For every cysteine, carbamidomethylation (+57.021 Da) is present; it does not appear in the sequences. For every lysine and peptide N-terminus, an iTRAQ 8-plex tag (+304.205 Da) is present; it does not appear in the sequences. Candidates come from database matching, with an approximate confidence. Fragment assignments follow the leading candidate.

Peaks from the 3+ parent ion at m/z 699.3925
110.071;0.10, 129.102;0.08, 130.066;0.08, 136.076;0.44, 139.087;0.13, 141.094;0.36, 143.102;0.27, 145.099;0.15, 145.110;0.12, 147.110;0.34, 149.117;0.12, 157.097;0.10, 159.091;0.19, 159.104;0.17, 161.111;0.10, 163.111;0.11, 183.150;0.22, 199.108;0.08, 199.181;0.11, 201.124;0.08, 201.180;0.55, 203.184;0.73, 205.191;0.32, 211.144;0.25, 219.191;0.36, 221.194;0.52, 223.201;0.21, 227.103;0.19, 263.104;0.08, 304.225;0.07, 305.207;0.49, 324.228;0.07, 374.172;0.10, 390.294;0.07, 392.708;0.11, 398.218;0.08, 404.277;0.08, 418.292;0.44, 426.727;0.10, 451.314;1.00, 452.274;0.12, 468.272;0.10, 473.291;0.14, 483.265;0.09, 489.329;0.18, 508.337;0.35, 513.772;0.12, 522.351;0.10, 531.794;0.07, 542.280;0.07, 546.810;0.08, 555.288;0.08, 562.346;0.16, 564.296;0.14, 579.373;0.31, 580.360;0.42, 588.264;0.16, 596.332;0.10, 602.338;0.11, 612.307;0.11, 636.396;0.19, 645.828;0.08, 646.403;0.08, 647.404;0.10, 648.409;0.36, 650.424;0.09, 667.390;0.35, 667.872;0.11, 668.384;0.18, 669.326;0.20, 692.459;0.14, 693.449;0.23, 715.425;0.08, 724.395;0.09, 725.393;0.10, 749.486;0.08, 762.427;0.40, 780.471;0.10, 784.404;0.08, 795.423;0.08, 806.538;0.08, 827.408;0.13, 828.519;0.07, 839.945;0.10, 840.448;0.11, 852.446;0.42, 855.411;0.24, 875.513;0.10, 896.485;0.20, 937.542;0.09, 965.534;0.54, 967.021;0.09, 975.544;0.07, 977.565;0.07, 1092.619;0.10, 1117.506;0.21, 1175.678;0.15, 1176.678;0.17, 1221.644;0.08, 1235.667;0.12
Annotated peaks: none made
Leading candidate: no peptide assigned

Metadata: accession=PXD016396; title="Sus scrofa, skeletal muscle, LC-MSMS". Taxonomy: Sus scrofa domesticus. Conditions of this sample: run type: fraction series; strain: Duroc x Landrace x Large White crossbred; material: longissimus dorsi skeletal muscle; multiplexed diets: control (1.31% lysine), lysine deficiency (0.83% lysine), lysine rescue, pooled reference; fraction: 14. The proteins underwent trypsin digestion. Instrument: Orbitrap Fusion (fragmentation by HCD).